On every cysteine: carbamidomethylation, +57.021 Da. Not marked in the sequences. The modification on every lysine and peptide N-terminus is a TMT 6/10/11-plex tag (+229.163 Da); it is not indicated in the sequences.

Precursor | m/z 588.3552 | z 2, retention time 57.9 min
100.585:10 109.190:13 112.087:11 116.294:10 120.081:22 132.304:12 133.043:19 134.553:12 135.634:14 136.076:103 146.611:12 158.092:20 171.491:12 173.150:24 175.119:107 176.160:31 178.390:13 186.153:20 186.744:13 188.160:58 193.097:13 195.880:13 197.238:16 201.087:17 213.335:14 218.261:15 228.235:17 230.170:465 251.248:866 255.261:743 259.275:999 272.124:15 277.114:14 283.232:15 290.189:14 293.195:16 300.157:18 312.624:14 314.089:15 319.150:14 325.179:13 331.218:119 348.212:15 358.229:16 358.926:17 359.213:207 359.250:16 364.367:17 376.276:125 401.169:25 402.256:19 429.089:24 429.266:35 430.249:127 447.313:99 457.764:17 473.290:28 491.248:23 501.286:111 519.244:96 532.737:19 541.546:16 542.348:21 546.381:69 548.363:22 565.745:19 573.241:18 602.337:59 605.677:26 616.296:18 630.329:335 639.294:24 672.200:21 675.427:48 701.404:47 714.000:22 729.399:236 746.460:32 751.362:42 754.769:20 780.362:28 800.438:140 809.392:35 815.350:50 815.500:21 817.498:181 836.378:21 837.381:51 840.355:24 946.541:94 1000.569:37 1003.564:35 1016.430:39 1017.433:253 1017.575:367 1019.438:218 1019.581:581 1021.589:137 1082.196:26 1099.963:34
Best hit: EAAEVAK
Confidence in the match: 0.99
Close rivals: none
Chemical formula: C46[13C]8H92N10[15N]2O16; Theoretical neutral mass: 1174.6963 Da; Explained intensity: 29%; Protein match: Dynein heavy chain 1, cytosolic (MGAL_10B028898, A0A8B6BRE7); Residues: 1868-1874; Order taken from the database: none
Peak assignments: 376.276 = y1; 447.313 = y2; 546.381 = y3; 675.427 = y4; 746.460 = y5; 817.498 = y6; 359.213 = b1; 430.249 = b2; 501.286 = b3; 630.329 = b4; 729.399 = b5; 800.438 = b6; 359.250 = y1-NH3; 331.218 = a1; 402.256 = a2; 473.290 = a3; 602.337 = a4; 701.404 = a5; 272.124 = int(AAE); 300.157 = int(AEV); 230.170 = cleaved tag

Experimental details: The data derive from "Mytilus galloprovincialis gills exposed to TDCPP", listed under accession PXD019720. The sample comes from Mytilus galloprovincialis. Sample details: run type: fraction series; material: gills; mixed conditions: control, solvent control (acetone) and TDCPP 10 µg/L at 7 and 28 days; extract: high pH reversed-phase peptide fraction; fraction: fraction 2. Proteins were cut into peptides with trypsin. The measurements were made on LTQ Orbitrap Elite.